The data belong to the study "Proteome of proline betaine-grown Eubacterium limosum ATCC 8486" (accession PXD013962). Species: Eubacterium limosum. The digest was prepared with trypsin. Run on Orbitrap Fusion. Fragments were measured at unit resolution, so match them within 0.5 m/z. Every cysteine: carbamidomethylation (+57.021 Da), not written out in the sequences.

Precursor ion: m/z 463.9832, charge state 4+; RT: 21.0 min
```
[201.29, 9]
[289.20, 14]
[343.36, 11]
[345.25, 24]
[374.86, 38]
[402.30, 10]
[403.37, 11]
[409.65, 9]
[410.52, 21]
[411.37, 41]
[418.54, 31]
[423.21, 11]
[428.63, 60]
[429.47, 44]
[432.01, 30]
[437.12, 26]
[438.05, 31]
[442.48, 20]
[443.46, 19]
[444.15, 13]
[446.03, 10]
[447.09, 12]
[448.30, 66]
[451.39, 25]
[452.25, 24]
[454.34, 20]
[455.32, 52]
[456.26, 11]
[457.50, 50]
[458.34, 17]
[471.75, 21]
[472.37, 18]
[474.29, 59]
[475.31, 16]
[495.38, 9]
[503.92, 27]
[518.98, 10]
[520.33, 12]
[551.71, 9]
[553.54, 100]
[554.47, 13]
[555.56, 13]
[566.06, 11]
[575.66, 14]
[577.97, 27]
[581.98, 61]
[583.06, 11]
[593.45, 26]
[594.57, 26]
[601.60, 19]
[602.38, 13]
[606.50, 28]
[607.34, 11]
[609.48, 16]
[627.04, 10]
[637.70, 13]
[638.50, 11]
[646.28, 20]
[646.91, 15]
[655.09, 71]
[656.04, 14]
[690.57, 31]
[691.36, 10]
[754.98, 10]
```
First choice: KTIEEM[+15.9949]YGKDPAEAVR
Est. probability: 0.99
Modifications: oxidation on M6; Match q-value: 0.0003
Fragment annotation: 343.36 b3, 345.25 y3, 374.86 b6^2, 418.54 y11^3, 471.75 y9^2, 472.37 b4, 474.29 y4, 475.31 y4 13C, 553.54 y10^2, 606.50 b10^2, 627.04 y11^2, 655.09 b11^2, 690.57 b12^2, 754.98 b13^2